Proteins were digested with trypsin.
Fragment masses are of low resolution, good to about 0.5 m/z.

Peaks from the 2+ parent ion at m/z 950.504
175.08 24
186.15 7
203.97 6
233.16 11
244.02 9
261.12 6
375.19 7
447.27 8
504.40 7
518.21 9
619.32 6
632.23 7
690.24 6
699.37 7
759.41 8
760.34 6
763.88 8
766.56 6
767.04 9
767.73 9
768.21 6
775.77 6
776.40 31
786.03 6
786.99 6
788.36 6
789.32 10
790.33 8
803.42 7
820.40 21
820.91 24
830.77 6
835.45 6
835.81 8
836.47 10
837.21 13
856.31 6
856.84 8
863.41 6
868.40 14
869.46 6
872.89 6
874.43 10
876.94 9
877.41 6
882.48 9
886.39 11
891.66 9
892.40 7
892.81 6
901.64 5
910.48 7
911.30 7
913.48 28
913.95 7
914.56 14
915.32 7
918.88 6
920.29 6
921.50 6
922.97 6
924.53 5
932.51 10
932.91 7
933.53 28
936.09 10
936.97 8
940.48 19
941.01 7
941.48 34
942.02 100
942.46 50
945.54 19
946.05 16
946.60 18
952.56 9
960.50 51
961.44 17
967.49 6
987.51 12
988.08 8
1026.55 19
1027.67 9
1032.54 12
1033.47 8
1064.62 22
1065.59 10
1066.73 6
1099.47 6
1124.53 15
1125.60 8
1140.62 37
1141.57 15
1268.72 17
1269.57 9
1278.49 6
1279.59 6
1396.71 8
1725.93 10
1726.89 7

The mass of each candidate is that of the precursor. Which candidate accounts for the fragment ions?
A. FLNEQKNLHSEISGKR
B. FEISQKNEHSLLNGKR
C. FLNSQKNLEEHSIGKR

Option: A; peptide: FLNEQKNLHSEISGKR.

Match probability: 99%
Fragment matches: 942.46 precursor-17(2+); 1140.62 y10; 941.48 precursor-18(2+); 776.40 y7; 913.48 y8; 175.08 y1; 820.91 y14(2+); 1026.55 y9; 1268.72 y11; 1124.53 b9; 1141.57 y10 isotope; 987.51 b8; 233.16 a2; 1725.93 b15; 874.43 b7; 1269.57 y11 isotope; 1027.67 y9 isotope; 876.94 y15(2+); 763.88 y13(2+); 447.27 y4; 1396.71 y12; 1125.60 b9 isotope; 759.41 y7-17; 375.19 b3; 1726.89 b15 isotope; 632.23 b5; 760.34 b6; 261.12 b2